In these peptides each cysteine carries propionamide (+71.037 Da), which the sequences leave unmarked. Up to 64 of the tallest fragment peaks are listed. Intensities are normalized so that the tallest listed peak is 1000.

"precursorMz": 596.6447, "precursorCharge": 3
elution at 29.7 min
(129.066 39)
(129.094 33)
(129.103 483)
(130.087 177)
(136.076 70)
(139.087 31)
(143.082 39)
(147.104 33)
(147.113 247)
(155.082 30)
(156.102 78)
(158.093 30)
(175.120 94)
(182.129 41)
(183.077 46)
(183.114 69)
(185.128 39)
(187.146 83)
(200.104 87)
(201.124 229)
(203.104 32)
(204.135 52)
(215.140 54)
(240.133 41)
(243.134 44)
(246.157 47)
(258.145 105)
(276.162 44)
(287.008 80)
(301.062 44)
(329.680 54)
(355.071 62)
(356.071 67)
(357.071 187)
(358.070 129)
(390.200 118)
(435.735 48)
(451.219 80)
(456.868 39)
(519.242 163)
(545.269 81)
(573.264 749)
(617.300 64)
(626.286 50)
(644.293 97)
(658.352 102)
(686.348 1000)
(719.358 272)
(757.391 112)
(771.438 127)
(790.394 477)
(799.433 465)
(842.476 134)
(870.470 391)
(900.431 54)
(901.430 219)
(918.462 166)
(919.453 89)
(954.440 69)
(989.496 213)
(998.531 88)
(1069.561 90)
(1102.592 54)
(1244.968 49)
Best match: ASREEILAQAK[+72.0211]ENEK [fair, 75%]
Measured neutral mass: 1786.912 Da
Fragment assignments:
ion	m/z
y1+	147.113
y3+	390.200
y4+	519.242
y5+	719.358
y6+	790.394
y7+	918.462
y8+	989.496
b3++	158.093
b5+	573.264
b6+	686.348
b7+	799.433
b8+	870.470
b8++	435.735
b9+	998.531
b10+	1069.561
y1-H2O+	129.103
y1-NH3+	130.087
y2-H2O+	258.145
y7-NH3+	901.430
y7-NH3++	451.219
a5+	545.269
a6+	658.352
a7+	771.438
a8+	842.476
internal LA	185.128
internal AQ	200.104
internal EI-CO	215.140
internal EI	243.134

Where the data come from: Sample from Homo sapiens. Conditions of this sample: material: primary hepatic stellate cells; treatment: recombinant His-tagged TSG-6; time: 2 h; extract: anti-His tag co-immunoprecipitation. The peptides come from proteins digested with trypsin. Instrument and fragmentation method: Orbitrap Fusion, HCD.